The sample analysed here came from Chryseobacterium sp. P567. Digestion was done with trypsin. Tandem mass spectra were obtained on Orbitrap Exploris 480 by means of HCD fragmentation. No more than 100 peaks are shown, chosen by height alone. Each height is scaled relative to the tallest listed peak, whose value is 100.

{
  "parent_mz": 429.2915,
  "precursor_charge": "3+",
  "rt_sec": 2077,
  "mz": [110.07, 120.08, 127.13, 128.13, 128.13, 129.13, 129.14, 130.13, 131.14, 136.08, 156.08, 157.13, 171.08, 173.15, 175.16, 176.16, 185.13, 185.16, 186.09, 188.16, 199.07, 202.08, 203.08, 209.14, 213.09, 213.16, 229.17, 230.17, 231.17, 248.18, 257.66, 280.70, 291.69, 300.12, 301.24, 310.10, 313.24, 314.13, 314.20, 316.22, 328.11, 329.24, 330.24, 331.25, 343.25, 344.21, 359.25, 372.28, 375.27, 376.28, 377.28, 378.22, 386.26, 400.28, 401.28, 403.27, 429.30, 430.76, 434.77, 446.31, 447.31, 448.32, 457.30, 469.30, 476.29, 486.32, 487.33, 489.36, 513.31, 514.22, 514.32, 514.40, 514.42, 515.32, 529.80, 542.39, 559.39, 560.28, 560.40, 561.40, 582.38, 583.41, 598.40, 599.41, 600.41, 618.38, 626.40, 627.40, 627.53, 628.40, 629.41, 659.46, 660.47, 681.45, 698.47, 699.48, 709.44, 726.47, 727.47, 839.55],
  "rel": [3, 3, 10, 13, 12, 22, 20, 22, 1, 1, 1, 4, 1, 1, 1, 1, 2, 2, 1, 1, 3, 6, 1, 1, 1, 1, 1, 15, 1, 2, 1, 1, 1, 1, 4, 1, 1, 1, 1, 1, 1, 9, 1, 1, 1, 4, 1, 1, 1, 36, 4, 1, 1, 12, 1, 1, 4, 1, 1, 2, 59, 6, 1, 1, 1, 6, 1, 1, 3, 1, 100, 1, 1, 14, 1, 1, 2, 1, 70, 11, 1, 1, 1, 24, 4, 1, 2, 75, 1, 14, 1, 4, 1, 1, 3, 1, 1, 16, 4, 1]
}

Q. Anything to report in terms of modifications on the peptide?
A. Yes, it is modified: a TMT 6/10/11-plex tag on the N-terminus and a TMT 6/10/11-plex tag on K8.

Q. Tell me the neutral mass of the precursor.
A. Neutral mass = 3 × (m/z − 1.00728) = 1284.853 Da.

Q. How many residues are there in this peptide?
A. 8 amino acid residues.

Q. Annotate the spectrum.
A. 127.13 is tag reporter, 128.13 is tag reporter, 128.13 is tag reporter, 129.13 is tag reporter, 129.14 is tag reporter, 130.13 is tag reporter, 131.14 is tag reporter, 157.13 is internal LA-CO, 185.13 is internal LA, 185.16 is internal LV-CO, 186.09 is internal AN, 213.16 is internal LV, 230.17 is cleaved tag, 231.17 is cleaved tag 13C, 280.70 is y3++, 301.24 is a1+, 329.24 is b1+, 330.24 is b1+ 13C, 359.25 is y1-NH3+, 372.28 is a2+, 376.28 is y1+, 377.28 is y1+ 13C, 400.28 is b2+, 401.28 is b2+ 13C, 429.30 is y2-H2O+, 447.31 is y2+, 448.32 is y2+ 13C, 486.32 is a3+, 487.33 is a3+ 13C, 514.32 is b3+, 515.32 is b3+ 13C, 542.39 is y3-H2O+, 560.40 is y3+, 561.40 is y3+ 13C, 599.41 is a4+, 600.41 is a4+ 13C, 627.40 is b4+, 628.40 is b4+ 13C, 629.41 is b4+ 13C2, 659.46 is y4+, 660.47 is y4+ 13C, 698.47 is a5+, 699.48 is a5+ 13C, 709.44 is b5-NH3+, 726.47 is b5+, 727.47 is b5+ 13C, 839.55 is b6+

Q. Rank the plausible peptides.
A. [+229.1629]-VANLVLAK[+229.1629]
Confidence: 99%

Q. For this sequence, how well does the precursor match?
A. The error is -0.6 ppm relative to the theoretical m/z of 429.2918.

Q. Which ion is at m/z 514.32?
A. Assignment for m/z 514.32: b3+, i.e. the first 3 residues (VAN), charge 1+.